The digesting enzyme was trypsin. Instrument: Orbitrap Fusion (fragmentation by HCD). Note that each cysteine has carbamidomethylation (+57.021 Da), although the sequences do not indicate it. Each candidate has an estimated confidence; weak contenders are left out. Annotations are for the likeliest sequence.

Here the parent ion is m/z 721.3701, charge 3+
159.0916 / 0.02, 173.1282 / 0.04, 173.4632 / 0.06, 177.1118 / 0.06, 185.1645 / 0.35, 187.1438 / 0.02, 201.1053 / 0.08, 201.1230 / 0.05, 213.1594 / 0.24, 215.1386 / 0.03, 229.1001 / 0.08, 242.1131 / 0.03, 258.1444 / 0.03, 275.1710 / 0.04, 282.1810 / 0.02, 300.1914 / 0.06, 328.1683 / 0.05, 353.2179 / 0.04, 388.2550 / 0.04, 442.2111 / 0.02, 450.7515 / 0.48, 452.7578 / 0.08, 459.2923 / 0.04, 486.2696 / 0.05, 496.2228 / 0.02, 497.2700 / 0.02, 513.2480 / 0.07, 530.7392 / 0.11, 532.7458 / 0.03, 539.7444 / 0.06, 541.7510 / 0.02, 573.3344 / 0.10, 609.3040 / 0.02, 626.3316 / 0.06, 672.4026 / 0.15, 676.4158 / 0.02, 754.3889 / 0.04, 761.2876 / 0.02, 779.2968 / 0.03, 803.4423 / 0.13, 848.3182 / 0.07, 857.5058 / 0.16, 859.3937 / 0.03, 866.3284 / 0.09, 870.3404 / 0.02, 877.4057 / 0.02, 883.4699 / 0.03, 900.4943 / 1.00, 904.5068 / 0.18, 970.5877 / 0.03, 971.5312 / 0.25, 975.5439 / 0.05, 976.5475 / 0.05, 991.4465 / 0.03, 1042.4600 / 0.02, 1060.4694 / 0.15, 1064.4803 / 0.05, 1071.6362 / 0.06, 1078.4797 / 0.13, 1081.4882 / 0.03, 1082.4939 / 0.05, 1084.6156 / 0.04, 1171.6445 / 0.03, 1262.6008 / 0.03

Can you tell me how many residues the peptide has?
21 amino acid residues.

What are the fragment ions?
  275.17 y2
  388.26 y3
  459.29 y4
  573.33 y5
  672.40 y6
  803.44 y7
  900.49 y8
  450.75 y8(2+)
  971.53 y9
  486.27 y9(2+)
  1084.62 y10
  1171.64 y11
  213.16 b2
  300.19 b3
  877.41 b9
  991.45 b10
  1078.48 b11
  1262.60 b13
  258.14 y2-NH3
  883.47 y8-NH3
  282.18 b3-H2O
  353.22 b4-H2O
  497.27 b6-H2O
  859.39 b9-H2O
  1060.47 b11-H2O
  185.16 a2
  173.13 int. SL-CO
  201.11 int. PM-CO
  201.12 int. SL
  229.10 int. PM
  328.17 int. PMV
  442.21 int. PMVN
  513.25 int. PMVNA
  626.33 int. PMVNAL

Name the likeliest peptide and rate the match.
IVSAGSCTTNSLAPMVNALQK, confident, 99%